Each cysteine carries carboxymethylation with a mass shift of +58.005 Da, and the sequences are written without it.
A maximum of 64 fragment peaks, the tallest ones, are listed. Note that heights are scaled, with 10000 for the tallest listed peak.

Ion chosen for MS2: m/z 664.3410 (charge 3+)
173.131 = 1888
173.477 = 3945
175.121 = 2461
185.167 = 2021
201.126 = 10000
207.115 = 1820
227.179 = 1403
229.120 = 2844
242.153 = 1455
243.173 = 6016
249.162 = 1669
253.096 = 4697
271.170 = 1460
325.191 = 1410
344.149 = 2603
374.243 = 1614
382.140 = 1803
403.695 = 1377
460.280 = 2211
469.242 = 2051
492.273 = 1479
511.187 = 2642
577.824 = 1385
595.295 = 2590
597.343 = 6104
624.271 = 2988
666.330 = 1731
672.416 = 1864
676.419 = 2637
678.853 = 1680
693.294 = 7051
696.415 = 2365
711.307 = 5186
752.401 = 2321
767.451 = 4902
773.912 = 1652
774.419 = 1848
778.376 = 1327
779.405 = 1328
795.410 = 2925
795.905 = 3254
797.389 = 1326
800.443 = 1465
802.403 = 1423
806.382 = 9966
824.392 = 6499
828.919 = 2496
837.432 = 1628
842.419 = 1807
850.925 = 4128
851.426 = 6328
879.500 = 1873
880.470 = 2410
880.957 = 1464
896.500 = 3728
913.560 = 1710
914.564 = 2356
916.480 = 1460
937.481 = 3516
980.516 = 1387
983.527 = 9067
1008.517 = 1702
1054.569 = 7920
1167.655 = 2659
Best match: DHEELSLLASEAVHAIEK, 99%
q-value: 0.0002
Neutral mass: 1990.001 Da
Order taken from the database: D1-H2, A15-K18
Peak annotations: int(LS-CO) (173.13), int(LS) (201.13), int(LL) (227.18), b2 (253.10), b3 (382.14), b7-H2O 2+ (403.70), y4 (460.28), b8 2+ (469.24), y9 2+ (492.27), b4 (511.19), y5 (597.34), b5 (624.27), b6-H2O (693.29), y6 (696.42), b6 (711.31), y7 (767.45), b7-H2O (806.38), b7 (824.39), y8 (896.50), b8 (937.48), a9 (980.52), y9 (983.53), b9 (1008.52), y10 (1054.57), y11 (1167.66)

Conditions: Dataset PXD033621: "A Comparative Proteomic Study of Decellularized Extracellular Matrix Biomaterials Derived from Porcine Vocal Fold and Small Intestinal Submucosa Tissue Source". The sample originates from Sus scrofa. Experimental condition: material: small intestinal submucosa; treatment: decellularized (commercial). The peptides come from proteins digested with trypsin. Mass spectrometer: Orbitrap Fusion.